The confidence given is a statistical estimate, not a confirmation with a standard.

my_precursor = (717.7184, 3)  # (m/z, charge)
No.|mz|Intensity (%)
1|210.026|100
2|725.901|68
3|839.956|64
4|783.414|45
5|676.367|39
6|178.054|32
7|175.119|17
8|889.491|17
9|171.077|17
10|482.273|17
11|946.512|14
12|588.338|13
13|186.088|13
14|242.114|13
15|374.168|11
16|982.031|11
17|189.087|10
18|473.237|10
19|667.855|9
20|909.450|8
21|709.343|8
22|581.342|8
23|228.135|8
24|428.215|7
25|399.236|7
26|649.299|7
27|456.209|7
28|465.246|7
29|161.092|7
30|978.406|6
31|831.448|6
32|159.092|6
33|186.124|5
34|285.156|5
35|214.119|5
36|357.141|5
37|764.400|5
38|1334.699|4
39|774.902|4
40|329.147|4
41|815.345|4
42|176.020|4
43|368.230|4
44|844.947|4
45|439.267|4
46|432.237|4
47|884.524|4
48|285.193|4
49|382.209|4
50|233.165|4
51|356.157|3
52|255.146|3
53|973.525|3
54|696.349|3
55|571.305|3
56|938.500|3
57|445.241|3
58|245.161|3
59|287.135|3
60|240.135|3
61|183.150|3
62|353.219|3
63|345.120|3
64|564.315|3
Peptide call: STANVIDVPLSTLHDRWAR
Confidence in the match: 0.99
PTMs: none
Theoretical neutral mass: 2150.1232 Da
Matched intensity: 60%
Source protein: Phosphoribosylformylglycinamidine synthase subunit PurL (purL, A0A0S4KUH1)
Position in protein: 718-736
Organism: Candidatus Nitrospira
Assignments: 725.901 is y12^2, 839.956 is y14^2, 783.414 is y13^2, 676.367 is y11^2, 175.119 is y1, 889.491 is y15^2, 171.077 is b2-18, 946.512 is y16^2, 588.338 is y4, 186.088 is int(AN), 242.114 is b3-18, 374.168 is b4, 982.031 is y17^2, 189.087 is b2, 473.237 is b5, 667.855 is y11-17^2, 456.209 is b5-17, 161.092 is a2, 831.448 is y14-17^2, 159.092 is imm W, 186.124 is int(NV-28), 285.156 is int(ANV), 214.119 is int(NV), 357.141 is b4-17, 1334.699 is y11-17, 774.902 is y13-17^2, 432.237 is y3, 356.157 is b4-18, 973.525 is y17-17^2, 445.241 is a5, 287.135 is int(TAN)

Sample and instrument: Derived from Candidatus Nitrospira inopinata. Cells lysed in urea/thiourea, reduced with DTT, alkylated with iodoacetamide, trypsin digested, desalted on C18 ZipTips; nanoLC-MS on Q Exactive HF, Orbitrap MS 350-1550 m/z at 120,000 resolution. Protease: trypsin. Run on Q Exactive HF, fragmented with HCD.